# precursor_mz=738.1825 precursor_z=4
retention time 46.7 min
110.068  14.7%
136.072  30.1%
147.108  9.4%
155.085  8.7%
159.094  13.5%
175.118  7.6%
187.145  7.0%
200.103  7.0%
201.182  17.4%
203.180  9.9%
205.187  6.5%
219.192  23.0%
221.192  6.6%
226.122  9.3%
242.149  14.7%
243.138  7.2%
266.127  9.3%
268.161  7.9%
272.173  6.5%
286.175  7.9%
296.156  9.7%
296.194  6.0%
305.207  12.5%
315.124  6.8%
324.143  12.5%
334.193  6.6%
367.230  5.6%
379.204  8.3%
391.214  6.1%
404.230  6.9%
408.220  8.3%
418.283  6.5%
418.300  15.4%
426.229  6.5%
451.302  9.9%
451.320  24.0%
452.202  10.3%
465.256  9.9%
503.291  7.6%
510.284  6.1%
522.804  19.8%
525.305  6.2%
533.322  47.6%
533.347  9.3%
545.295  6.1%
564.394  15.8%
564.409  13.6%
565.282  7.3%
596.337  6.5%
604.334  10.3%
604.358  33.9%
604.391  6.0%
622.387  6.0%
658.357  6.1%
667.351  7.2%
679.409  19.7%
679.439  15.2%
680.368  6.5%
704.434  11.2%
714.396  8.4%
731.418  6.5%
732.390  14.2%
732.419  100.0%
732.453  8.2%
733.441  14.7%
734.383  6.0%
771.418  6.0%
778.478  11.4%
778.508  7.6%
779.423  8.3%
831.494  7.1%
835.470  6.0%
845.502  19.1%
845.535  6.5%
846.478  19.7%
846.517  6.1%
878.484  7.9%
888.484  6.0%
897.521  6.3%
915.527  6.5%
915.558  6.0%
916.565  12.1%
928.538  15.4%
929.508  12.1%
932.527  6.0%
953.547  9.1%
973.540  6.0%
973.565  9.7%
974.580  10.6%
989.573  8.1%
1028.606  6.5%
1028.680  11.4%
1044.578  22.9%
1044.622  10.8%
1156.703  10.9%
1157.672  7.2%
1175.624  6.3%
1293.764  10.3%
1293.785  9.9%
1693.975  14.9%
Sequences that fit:
1. [iTRAQ8plex]-LDAQLQALVTLWHQLHVDLK[iTRAQ8plex]: high
Molecular formula: C122[13C]14H221N35[15N]2O35; Mass error: -1.8 ppm; Matched intensity: 36%; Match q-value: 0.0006; Taxon: Felis catus; Order taken from the database: T10-W12, Q14-L15
Marked peaks: 451.32 is y1, 564.41 is y2, 679.44 is y3, 778.51 is y4, 915.56 is y5, 1156.70 is y7, 1293.76 is y8, 1693.98 is y11, 953.55 is y13 2+, 418.30 is b1, 533.32 is b2, 604.36 is b3, 732.42 is b4, 845.50 is b5, 973.57 is b6, 1044.58 is b7, 1157.67 is b8, 897.52 is b13 2+, 731.42 is y9-H2O 2+, 714.40 is b4-H2O, 110.07 is H immonium, 159.09 is W immonium

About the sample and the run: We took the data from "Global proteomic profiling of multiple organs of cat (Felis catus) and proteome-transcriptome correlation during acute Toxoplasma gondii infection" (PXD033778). Derived from Felis catus. Experimental condition: time: 7 days post-infection. The peptides come from proteins digested with trypsin. For these measurements the instrument was TripleTOF 5600.